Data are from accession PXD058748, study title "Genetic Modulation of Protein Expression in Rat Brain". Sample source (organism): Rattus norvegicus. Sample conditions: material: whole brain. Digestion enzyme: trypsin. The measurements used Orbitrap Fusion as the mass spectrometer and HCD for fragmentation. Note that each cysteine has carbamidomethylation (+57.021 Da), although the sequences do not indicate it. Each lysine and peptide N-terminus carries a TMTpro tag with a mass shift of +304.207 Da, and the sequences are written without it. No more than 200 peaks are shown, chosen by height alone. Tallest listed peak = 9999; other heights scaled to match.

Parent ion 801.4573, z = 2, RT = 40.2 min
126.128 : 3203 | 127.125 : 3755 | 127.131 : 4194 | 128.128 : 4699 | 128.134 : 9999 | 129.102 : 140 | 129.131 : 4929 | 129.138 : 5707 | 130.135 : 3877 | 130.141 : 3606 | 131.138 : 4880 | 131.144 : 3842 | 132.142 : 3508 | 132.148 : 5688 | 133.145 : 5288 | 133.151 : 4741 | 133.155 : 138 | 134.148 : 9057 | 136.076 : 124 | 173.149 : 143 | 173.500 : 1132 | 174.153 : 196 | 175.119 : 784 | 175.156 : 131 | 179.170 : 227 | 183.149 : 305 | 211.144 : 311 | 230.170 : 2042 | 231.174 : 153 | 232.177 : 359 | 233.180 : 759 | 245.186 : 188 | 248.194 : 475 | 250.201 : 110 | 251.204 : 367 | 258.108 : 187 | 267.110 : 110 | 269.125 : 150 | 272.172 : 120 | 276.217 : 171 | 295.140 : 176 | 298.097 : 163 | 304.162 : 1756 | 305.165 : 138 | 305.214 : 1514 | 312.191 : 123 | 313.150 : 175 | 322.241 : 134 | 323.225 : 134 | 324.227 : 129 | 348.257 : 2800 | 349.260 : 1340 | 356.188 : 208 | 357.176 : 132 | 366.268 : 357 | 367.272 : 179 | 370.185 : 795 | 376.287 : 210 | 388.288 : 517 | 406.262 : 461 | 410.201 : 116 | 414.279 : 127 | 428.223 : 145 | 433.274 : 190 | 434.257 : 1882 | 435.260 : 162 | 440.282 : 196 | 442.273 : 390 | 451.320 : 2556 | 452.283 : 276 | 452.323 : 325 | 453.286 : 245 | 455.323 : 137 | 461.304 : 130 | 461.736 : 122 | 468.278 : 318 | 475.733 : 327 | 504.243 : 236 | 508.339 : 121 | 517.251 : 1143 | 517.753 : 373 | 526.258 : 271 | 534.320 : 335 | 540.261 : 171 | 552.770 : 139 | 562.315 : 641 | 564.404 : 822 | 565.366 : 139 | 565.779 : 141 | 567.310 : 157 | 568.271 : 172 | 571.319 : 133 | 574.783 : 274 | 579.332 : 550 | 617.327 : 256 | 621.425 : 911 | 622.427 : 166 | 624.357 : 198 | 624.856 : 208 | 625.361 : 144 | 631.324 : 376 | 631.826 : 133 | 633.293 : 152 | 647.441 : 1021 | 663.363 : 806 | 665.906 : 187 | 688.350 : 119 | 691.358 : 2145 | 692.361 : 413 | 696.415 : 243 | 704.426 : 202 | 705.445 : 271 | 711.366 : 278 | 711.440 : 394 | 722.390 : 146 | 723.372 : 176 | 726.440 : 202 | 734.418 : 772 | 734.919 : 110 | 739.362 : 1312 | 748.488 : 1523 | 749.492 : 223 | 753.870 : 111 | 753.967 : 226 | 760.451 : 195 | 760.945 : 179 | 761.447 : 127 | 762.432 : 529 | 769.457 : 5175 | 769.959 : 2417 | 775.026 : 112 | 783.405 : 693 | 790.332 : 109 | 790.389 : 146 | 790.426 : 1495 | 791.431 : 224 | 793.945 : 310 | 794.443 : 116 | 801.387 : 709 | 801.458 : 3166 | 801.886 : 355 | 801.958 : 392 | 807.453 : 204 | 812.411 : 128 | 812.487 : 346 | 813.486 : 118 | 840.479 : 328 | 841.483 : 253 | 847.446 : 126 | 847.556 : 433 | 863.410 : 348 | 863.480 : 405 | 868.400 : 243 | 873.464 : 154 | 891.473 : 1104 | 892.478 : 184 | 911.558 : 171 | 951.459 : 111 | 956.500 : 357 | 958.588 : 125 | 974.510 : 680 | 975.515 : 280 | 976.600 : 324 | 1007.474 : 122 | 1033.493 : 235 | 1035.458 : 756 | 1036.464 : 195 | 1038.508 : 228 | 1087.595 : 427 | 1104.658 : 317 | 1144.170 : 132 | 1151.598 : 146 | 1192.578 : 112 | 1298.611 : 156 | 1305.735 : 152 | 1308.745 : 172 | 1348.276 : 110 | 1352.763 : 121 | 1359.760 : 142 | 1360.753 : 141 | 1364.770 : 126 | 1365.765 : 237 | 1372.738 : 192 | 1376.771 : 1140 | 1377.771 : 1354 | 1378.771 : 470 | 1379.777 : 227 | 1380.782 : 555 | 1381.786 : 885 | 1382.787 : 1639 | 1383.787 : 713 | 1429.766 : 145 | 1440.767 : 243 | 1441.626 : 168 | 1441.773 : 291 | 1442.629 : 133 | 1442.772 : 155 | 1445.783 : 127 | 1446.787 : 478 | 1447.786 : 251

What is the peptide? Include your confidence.
EQEVTM[Oxidation]LK (near certain, 99%)

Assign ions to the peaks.
* 126.128 = reporter
* 127.125 = reporter
* 127.131 = reporter
* 128.128 = reporter
* 128.134 = reporter
* 129.131 = reporter
* 129.138 = reporter
* 130.135 = reporter
* 130.141 = reporter
* 131.138 = reporter
* 131.144 = reporter
* 132.142 = reporter
* 132.148 = reporter
* 133.145 = reporter
* 133.151 = reporter
* 133.155 = reporter
* 134.148 = reporter
* 305.214 = whole tag
* 357.176 = internal QEV
* 406.262 = a1+
* 434.257 = b1+
* 435.260 = b1+ isotope
* 451.320 = y1+
* 452.323 = y1+ isotope
* 534.320 = a2+
* 562.315 = b2+
* 564.404 = y2+
* 647.441 = y3-CH4SO+
* 663.363 = a3+
* 691.358 = b3+
* 692.361 = b3+ isotope
* 711.440 = y3+
* 748.488 = y4-CH4SO+
* 749.492 = y4-CH4SO+ isotope
* 762.432 = a4+
* 769.457 = p-CH4SO++
* 769.959 = p-CH4SO++ isotope
* 790.426 = b4+
* 791.431 = b4+ isotope
* 801.458 = p++
* 801.958 = p++ isotope
* 812.487 = y4+
* 813.486 = y4+ isotope
* 847.556 = y5-CH4SO+
* 863.480 = a5+
* 873.464 = b5-H2O+
* 891.473 = b5+
* 892.478 = b5+ isotope
* 911.558 = y5+
* 974.510 = b6-CH4SO+
* 975.515 = b6-CH4SO+ isotope
* 976.600 = y6-CH4SO+
* 1038.508 = b6+
* 1087.595 = b7-CH4SO+
* 1104.658 = y7-CH4SO+
* 1151.598 = b7+

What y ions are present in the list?
y1, y2, y3, y4 and y5.